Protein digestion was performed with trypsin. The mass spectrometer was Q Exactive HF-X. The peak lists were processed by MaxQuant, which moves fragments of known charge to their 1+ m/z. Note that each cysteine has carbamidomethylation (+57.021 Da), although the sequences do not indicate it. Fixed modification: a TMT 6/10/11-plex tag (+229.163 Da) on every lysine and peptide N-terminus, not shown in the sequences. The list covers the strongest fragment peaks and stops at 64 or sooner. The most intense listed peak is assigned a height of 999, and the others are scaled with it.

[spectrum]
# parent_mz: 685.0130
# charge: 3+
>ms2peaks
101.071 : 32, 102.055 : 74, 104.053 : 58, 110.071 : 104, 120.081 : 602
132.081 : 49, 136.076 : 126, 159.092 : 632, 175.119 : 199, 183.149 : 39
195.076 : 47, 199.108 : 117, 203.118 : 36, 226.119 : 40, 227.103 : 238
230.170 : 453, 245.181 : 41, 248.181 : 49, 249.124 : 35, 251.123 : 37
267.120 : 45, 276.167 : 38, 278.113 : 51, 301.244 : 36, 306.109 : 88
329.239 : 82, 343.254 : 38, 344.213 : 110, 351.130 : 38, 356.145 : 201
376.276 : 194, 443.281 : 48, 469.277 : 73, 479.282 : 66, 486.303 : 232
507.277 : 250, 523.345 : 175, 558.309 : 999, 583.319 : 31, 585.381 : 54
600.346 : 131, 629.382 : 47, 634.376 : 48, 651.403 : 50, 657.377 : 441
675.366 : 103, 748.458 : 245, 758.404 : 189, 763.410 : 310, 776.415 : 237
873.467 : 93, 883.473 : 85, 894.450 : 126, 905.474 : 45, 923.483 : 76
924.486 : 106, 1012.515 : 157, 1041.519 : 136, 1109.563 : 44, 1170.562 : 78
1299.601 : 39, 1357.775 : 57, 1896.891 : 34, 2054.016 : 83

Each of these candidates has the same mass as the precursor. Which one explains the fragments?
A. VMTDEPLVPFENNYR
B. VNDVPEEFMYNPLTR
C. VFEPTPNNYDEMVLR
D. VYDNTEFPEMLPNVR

The peptide is VNDVPEEFMYNPLTR (B). For the b and y ions, the match counts are 2 for A, 15 for B, 2 for C and 2 for D.

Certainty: high
Identified fragments: 175.12 y(1), 276.17 y(2), 486.30 y(4), 600.35 y(5), 763.41 y(6), 894.45 y(7), 1041.52 y(8), 1170.56 y(9), 1299.60 y(10), 329.24 b(1), 443.28 b(2), 558.31 b(3), 657.38 b(4), 883.47 b(6), 1012.52 b(7), 469.28 y(4)-NH3, 583.32 y(5)-NH3, 301.24 a(1), 629.38 a(4), 199.11 internal-PE-CO, 227.10 internal-PE, 278.11 internal-YN, 356.15 internal-PEE, 102.06 imm E, 104.05 imm M, 120.08 imm F, 136.08 imm Y, 230.17 cleaved tag